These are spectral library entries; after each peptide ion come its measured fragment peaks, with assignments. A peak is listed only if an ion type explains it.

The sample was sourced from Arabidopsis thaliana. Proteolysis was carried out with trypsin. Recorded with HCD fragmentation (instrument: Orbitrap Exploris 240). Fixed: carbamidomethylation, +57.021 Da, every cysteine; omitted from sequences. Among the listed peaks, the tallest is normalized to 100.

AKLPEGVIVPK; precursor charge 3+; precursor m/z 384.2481
129.103 | 36 [y1-18]
130.087 | 6 [y1-17]
147.113 | 17 [y1]
157.097 | 13 [int(GV)]
185.165 | 8 [int(VI-28)]
200.140 | 5 [b2]
211.145 | 3 [int(LP)]
213.160 | 4 [int(VI)]
226.156 | 14 [y2-18]
227.103 | 4 [int(PE)]
228.663 | 2 [y4^2]
244.166 | 100 [y2]
270.183 | 6 [int(GVI)]
284.124 | 3 [int(PEG)]
295.213 | 3 [b3-18]
313.224 | 4 [b3]
343.235 | 10 [y3]
456.319 | 10 [y4]
578.331 | 2 [b6-18]
596.341 | 8 [b6]
612.409 | 3 [y6]
695.410 | 3 [b7]
Reliability: secure